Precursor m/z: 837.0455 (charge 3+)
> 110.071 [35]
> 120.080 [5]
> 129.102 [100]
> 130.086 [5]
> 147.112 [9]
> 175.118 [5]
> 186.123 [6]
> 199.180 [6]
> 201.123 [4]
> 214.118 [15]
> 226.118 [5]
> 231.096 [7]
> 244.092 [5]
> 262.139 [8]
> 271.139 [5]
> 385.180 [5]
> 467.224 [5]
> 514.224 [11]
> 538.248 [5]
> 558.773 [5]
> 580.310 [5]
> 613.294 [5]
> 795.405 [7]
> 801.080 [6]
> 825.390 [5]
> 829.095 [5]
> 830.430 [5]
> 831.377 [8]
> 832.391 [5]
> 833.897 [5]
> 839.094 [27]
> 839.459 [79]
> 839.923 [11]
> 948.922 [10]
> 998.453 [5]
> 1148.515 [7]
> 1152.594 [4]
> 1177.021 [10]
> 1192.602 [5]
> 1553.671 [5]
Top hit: (cam)-VGGNEVTELSTGSSGHDSSLFEDK 0.85
Theoretical neutral mass: 2508.1252 Da | Bonds covered: 11 of 23 | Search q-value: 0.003 | Protein: Bromodomain-containing protein 7 (BRD7, Q9NPI1) | Protein positions: 29-52 | Measured neutral mass: 2508.115 Da | Stretches of unproven order: T7-L9, S10-D17, S18-L20, F21-E22
Interpreted peaks:
> 110.071 [35] [imm(H)]
> 120.080 [5] [imm(F)]
> 129.102 [100] [a1]
> 130.086 [5] [y1-NH3]
> 147.112 [9] [y1]
> 175.118 [5] [unknown]
> 186.123 [6] [a2]
> 199.180 [6] [unknown]
> 201.123 [4] [internal VT]
> 214.118 [15] [b2]
> 226.118 [5] [unknown]
> 231.096 [7] [internal TE]
> 244.092 [5] [internal NE]
> 262.139 [8] [y2]
> 271.139 [5] [b3]
> 385.180 [5] [b4]
> 467.224 [5] [unknown]
> 514.224 [11] [b5]
> 538.248 [5] [y4]
> 558.773 [5] [unknown]
> 580.310 [5] [unknown]
> 613.294 [5] [b6]
> 795.405 [7] [unknown]
> 801.080 [6] [unknown]
> 825.390 [5] [y7]
> 829.095 [5] [unknown]
> 830.430 [5] [unknown]
> 831.377 [8] [prec-NH3³⁺]
> 832.391 [5] [unknown]
> 833.897 [5] [unknown]
> 839.094 [27] [unknown]
> 839.459 [79] [unknown]
> 839.923 [11] [unknown]
> 948.922 [10] [y18²⁺]
> 998.453 [5] [y19²⁺]
> 1148.515 [7] [y22²⁺]
> 1152.594 [4] [unknown]
> 1177.021 [10] [y23²⁺]
> 1192.602 [5] [unknown]
> 1553.671 [5] [y15]

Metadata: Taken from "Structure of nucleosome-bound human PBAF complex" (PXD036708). This one is from Homo sapiens. The sample: strain: Expi293F; material: purified recombinant PBAF complex bound to acetylated nucleosome; treatment: DSS cross-linking with ADP-BeF3. Enzyme used for proteolysis: trypsin. Instrument: Q Exactive (fragmentation by HCD).